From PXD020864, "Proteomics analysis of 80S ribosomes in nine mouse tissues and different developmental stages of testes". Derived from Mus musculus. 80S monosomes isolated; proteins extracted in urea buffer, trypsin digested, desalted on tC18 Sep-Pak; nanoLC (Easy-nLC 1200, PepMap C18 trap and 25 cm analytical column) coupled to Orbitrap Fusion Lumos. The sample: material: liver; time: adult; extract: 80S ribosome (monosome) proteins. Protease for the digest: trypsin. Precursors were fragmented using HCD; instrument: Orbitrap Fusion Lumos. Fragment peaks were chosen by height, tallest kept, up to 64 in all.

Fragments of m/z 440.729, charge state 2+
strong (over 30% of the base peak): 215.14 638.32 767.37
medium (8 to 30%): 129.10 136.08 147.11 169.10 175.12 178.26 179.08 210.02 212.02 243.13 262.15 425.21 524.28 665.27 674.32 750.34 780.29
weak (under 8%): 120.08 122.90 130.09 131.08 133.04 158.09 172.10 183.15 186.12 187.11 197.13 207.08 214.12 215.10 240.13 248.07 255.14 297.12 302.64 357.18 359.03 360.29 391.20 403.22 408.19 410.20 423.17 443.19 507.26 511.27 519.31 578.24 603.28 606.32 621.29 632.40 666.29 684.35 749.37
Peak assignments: 175.12 [y(1) +R], 262.15 [y(2) +S], 425.21 [y(3) +Y], 524.28 [y(4) +V], 638.32 [y(5) +N], 767.37 [y(6) +E], 243.13 [b(2) +IE], 357.18 [b(3) +N], 158.09 [y(1)-NH3], 408.19 [y(3)-NH3], 507.26 [y(4)-NH3], 621.29 [y(5)-NH3], 750.34 [y(6)-NH3], 215.14 [a(2)], 186.12 [NV-CO internal], 214.12 [NV internal], 136.08 [immonium Y]
Assignment: IENVYSR
Confidence: very strong, 99%
Mods: none
Theoretical neutral mass: 879.4450 Da
Source protein: Long-chain-fatty-acid--CoA ligase 5 (Acsl5, Q8JZR0)
Neutral mass: 879.443 Da